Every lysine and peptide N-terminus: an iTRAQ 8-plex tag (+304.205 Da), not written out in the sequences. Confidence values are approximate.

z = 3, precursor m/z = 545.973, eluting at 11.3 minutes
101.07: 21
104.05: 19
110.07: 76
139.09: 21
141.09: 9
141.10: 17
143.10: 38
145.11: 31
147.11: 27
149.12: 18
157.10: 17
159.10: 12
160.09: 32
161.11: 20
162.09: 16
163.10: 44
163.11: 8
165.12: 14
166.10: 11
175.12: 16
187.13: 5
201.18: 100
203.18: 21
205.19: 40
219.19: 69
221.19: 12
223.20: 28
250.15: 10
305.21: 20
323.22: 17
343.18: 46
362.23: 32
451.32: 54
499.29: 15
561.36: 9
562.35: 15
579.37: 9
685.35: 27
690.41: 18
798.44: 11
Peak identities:
- y1, 451.32
- y2, 579.37
- b1, 362.23
- b2, 499.29
- b2 2+, 250.15
- b4, 685.35
- b4 2+, 343.18
- b5, 798.44
- y2-NH3, 562.35
- y3-NH3, 690.41
- imm(Q), 101.07
- imm(M), 104.05
- imm(H), 110.07
- cleaved tag, 305.21
Proposed peptide: GHADLMQQK - very strong
Elemental formula: C56[13C]14H118N20[15N]2O20S
Calculated mass: 1634.9024 Da
Share of listed intensity explained: 36%
Backbone bonds with an ion: 6 of 8
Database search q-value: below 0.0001

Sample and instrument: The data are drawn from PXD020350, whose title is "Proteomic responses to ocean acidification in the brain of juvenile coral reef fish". The sample derives from Acanthochromis polyacanthus. The sample: material: whole brain; time: juvenile, 5 weeks old; extract: protein, tryptic peptides, SCX fractionated; mixed channels: control and elevated CO2 (short-term, long-term, inter-generational) for sensitive and tolerant parental phenotypes. The peptides come from proteins digested with trypsin. Source instrument: Q Exactive HF.